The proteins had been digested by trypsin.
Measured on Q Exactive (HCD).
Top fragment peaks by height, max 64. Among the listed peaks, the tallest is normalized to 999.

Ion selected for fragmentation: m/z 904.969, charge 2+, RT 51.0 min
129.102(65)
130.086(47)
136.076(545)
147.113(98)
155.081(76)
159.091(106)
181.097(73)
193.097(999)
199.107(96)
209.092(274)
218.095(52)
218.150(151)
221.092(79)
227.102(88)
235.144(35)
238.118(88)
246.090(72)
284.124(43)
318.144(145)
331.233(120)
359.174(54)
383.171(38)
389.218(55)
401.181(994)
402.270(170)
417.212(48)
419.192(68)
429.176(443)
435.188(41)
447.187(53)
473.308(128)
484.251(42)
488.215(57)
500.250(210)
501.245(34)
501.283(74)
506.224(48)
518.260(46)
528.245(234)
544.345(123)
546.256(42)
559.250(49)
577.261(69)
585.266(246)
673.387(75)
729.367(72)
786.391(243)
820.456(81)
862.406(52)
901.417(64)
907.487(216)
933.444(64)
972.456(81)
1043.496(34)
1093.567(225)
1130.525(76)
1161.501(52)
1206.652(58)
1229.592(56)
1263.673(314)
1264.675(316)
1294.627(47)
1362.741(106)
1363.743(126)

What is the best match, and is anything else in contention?
EPGYVGLWSFEAAALAK
Posterior probability: 99%

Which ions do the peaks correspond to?
147.113 (y1); 218.150 (y2); 331.233 (y3); 402.270 (y4); 473.308 (y5); 544.345 (y6); 673.387 (y7); 820.456 (y8); 907.487 (y9); 1093.567 (y10); 1206.652 (y11); 1263.673 (y12); 1362.741 (y13); 227.102 (b2); 284.124 (b3); 447.187 (b4); 546.256 (b5); 129.102 (y1-H2O); 130.086 (y1-NH3); 209.092 (b2-H2O); 429.176 (b4-H2O); 528.245 (b5-H2O); 585.266 (b6-H2O); 199.107 (a2); 419.192 (a4); 518.260 (a5); 155.081 (internal PG); 193.097 (internal GY-CO); 221.092 (internal GY); 318.144 (internal PGY); 417.212 (internal PGYV); 435.188 (internal SFEA); 136.076 (Y immonium); 159.091 (W immonium); 1264.675 (y12 iso1); 1363.743 (y13 iso1)

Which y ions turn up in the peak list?
y1, y2, y3, y4, y5, y6, y7, y8, y9, y10, y11, y12 and y13.

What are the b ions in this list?
b2, b3, b4 and b5.